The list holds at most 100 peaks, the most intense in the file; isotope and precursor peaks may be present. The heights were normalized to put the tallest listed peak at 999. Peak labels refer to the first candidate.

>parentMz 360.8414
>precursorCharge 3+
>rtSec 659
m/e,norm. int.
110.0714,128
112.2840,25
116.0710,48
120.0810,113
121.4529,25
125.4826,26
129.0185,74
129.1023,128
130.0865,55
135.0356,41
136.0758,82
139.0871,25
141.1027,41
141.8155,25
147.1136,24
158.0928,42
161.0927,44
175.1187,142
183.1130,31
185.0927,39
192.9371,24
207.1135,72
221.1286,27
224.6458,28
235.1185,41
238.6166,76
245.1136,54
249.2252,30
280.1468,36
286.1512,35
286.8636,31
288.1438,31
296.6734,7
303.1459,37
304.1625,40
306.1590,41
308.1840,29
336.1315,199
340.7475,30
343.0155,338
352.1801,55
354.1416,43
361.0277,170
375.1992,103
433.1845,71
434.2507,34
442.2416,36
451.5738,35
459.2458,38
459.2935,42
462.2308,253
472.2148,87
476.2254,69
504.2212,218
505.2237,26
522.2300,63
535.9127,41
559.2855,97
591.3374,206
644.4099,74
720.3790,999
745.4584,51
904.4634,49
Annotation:
mz,ion
110.07,imm H
158.09,y(1)-NH3
175.12,y(1)
280.15,y(5)(2+)
286.15,y(2)-H2O
304.16,y(2)
306.16,int HPA
336.13,b(3)-H2O
354.14,b(3)
375.20,y(3)
433.18,b(4)-H2O
462.23,y(4)
504.22,b(5)-H2O
505.22,b(5)-H2O+i
522.23,b(5)
559.29,y(5)
Potential peptides:
  ESHPAPSAER: 99%
PTMs: none; Error: +2.6 ppm; Bonds covered: 6 of 9; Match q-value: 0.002; Protein: Puromycin-sensitive aminopeptidase (NPEPPS, P55786); Organism: Homo sapiens; Neutral mass: 1079.502 Da; Order not fixed by the main ion series: E1-H3, P4-A5

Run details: Organism(s): Homo sapiens. Experimental condition: material: primary tumor tissue (colon); clinical group: colorectal adenocarcinoma; extract: HLA class I peptides (W6/32 immunoprecipitation). A protease was not used on the sample before the peptides were measured. Instrument = Orbitrap Ascend.